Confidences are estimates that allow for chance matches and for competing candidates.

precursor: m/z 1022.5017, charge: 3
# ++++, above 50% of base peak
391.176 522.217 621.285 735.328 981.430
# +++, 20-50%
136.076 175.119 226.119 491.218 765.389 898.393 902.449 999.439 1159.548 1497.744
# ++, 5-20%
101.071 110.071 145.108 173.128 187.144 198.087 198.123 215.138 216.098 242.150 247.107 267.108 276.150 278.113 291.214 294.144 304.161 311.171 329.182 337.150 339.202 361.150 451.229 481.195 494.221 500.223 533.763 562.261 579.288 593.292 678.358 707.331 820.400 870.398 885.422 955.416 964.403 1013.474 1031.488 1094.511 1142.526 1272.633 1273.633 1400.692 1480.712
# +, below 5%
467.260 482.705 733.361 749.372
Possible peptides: {"[iTRAQ4plex]-MDMVNYTIQSLQPQLQEHSVQFER": "secure, 99%"}
Precursor mass error: -1.2 ppm
Intensity explained: 88%
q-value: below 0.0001
Order not shown by the fragments: I8-Q12
Ions assigned: 101.071: imm Q | 110.071: imm H | 136.076: imm Y | 145.108: cleaved tag | 175.119: y1 | 187.144: int. TI-CO | 198.087: int. QS-H2O | 215.138: int. TI | 216.098: int. QS | 226.119: y3++ | 242.150: int. IQ | 267.108: int. EH | 276.150: b1 | 278.113: int. NY | 304.161: y2 | 311.171: int. IQS-H2O | 329.182: int. IQS | 339.202: int. LQP | 391.176: b2 | 451.229: y3 | 467.260: int. LQPQ | 494.221: a3 | 522.217: b3 | 562.261: y4-NH3 | 579.288: y4 | 593.292: a4 | 621.285: b4 | 678.358: y5 | 707.331: a5 | 733.361: int. PQLQEH | 735.328: b5 | 749.372: y12++ | 765.389: y6 | 870.398: a6 | 885.422: y7-NH3 | 898.393: b6 | 902.449: y7 | 981.430: b7-H2O | 999.439: b7 | 1013.474: y8-H2O | 1031.488: y8 | 1094.511: b8-H2O | 1142.526: y9-NH3 | 1159.548: y9 | 1272.633: y10 | 1273.633: y10 13C | 1400.692: y11 | 1480.712: y12-NH3 | 1497.744: y12

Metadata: Sample from Mus musculus. Digestion of the proteins employed trypsin. The mass spectrometer was Q Exactive.